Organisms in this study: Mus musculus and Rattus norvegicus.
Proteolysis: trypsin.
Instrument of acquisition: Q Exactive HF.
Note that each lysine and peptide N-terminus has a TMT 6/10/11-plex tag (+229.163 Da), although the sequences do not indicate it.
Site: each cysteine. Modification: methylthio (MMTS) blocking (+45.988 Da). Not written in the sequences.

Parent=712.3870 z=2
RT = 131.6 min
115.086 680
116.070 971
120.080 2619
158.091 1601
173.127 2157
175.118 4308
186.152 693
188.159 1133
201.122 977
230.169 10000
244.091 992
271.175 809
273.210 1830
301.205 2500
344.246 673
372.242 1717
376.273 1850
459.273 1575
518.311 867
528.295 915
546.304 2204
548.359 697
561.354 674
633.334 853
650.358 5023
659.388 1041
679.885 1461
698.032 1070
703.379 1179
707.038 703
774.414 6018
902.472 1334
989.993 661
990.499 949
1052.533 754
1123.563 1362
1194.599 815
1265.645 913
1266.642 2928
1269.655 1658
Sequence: AASSIDQFSIR 99%
Precursor mass error: -5.3 ppm
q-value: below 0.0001
Residues whose order the peaks leave open: F8-I10
Fragment matches: 120.080 [imm. F] | 158.091 [y1-NH3] | 173.127 [internal-SI-CO] | 175.118 [y1] | 201.122 [internal-SI] | 230.169 [intact tag] | 244.091 [internal-DQ] | 271.175 [y2-NH3] | 273.210 [a1] | 301.205 [b1] | 344.246 [a2] | 372.242 [b2] | 459.273 [b3] | 518.311 [a4] | 528.295 [b4-H2O] | 546.304 [b4] | 633.334 [y5-NH3] | 650.358 [y5] | 659.388 [b5] | 703.379 [precursor-H2O 2+] | 774.414 [b6] | 902.472 [b7] | 1052.533 [y9] | 1123.563 [y10]